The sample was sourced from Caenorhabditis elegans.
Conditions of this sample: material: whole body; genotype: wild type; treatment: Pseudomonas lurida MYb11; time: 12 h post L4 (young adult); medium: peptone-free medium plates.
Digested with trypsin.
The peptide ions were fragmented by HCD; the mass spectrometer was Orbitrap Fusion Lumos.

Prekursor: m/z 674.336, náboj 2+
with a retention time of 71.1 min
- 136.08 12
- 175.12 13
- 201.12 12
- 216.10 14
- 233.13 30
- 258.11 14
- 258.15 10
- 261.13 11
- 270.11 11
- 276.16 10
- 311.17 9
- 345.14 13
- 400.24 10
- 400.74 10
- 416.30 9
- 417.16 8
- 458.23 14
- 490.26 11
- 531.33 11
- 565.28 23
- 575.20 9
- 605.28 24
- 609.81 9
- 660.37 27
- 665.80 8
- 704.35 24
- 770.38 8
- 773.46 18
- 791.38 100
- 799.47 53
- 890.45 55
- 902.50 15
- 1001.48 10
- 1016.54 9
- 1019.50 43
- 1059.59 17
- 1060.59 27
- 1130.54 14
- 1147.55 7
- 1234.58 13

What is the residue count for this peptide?
Number of residues: 12.

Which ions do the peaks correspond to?
276.16 is y(2) +EK; 490.26 is y(4) +DV; 605.28 is y(5) +D; 704.35 is y(6) +V; 791.38 is y(7) +S; 890.45 is y(8) +V; 1019.50 is y(9) +E; 1147.55 is y(10) +Q; 1234.58 is y(11) +S; 201.12 is b(2) +LS; 458.23 is b(4) +QE; 258.15 is y(2)-H2O; 1001.48 is y(9)-H2O; 1130.54 is y(10)-NH3; 565.28 is y(10)-H2O 2+; 311.17 is b(3)-H2O; 216.10 is int(SQ); 258.11 is int(QE); 345.14 is int(SQE); 417.16 is int(SVDD)

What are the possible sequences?
LSQEVSVDDVEK [99%]

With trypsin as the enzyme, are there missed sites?
No missed cleavages.

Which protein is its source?
DNA replication licensing factor mcm-4 (mcm-4, Q95XQ8), residues 709 to 720.